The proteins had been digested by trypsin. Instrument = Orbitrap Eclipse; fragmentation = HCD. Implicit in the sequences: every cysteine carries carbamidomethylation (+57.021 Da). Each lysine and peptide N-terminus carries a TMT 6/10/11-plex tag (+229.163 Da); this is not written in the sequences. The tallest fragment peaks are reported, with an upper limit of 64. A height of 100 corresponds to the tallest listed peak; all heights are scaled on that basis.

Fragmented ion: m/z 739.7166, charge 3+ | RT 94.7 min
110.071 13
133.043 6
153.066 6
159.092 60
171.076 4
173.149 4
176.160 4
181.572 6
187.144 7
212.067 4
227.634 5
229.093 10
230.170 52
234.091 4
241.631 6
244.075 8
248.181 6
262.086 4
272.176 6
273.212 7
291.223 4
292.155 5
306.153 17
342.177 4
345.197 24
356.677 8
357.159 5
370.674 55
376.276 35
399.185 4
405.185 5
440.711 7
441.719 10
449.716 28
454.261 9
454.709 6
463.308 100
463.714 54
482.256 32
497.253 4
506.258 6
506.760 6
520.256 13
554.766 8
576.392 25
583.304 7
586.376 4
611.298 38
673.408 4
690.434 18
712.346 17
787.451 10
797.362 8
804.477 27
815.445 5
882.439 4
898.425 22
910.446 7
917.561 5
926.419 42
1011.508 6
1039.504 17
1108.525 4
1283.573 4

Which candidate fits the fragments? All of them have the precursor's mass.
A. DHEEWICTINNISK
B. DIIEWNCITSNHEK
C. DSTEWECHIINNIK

DHEEWICTINNISK, labeled A. Matched b and y ions per candidate: 16 for A, 2 for B and 2 for C.

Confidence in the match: 0.99
Annotated peaks:
- immonium H, 110.071
- immonium C(cam), 133.043
- immonium W, 159.092
- int. NN, 229.093
- tag ion, 230.170
- int. CT-CO, 234.091
- b2++, 241.631
- int. CT-H2O, 244.075
- int. CT, 262.086
- b3++, 306.153
- int. INN, 342.177
- b1+, 345.197
- b4++, 370.674
- y1+, 376.276
- a2+, 454.261
- b5-H2O++, 454.709
- y2+, 463.308
- b5++, 463.714
- b2+, 482.256
- b6++, 520.256
- y3+, 576.392
- a3+, 583.304
- b3+, 611.298
- y4-NH3+, 673.408
- y4+, 690.434
- y5-NH3+, 787.451
- y5+, 804.477
- a5+, 898.425
- y6+, 917.561
- b5+, 926.419
- a6+, 1011.508
- b6+, 1039.504